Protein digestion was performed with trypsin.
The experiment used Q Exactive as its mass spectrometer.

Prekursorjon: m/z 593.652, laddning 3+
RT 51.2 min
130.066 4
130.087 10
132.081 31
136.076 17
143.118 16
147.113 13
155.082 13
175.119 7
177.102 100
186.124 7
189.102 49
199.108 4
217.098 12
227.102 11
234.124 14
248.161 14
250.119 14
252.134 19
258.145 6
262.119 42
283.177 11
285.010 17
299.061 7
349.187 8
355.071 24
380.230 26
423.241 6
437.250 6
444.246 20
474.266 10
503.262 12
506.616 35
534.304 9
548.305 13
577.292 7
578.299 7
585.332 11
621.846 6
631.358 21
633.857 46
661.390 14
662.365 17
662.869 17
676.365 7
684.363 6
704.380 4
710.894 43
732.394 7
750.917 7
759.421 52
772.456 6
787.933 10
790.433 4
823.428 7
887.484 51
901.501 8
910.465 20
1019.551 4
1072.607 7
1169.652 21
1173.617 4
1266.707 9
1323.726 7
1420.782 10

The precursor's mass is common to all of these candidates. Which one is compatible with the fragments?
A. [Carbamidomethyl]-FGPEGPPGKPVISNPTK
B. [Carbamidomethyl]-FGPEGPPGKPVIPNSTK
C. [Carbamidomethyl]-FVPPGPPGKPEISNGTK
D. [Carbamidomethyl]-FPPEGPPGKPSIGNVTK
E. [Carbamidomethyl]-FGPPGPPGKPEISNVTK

Answer: E, [Carbamidomethyl]-FGPPGPPGKPEISNVTK.

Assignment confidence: 85%
Annotation:
130.09	y1-17
147.11	y1
155.08	GP internal
177.10	a1
186.12	GK internal
199.11	PE-28 internal
227.10	PE internal
234.12	a2
248.16	y2
252.13	GPP internal
262.12	b2
283.18	PGK internal
349.19	PPGP internal
380.23	PPGK internal
444.25	y8^2
474.27	y14^3
503.26	PPGPPG internal
506.62	y15^3
534.30	PGPPGK internal
548.31	y5
585.33	y11^2
633.86	y12^2
661.39	y6
662.37	y13^2
662.87	y13^2 M+1
710.89	y14^2
759.42	y15^2
787.93	y16^2
790.43	y7
887.48	y8
1072.61	y10
1169.65	y11
1266.71	y12
1323.73	y13
1420.78	y14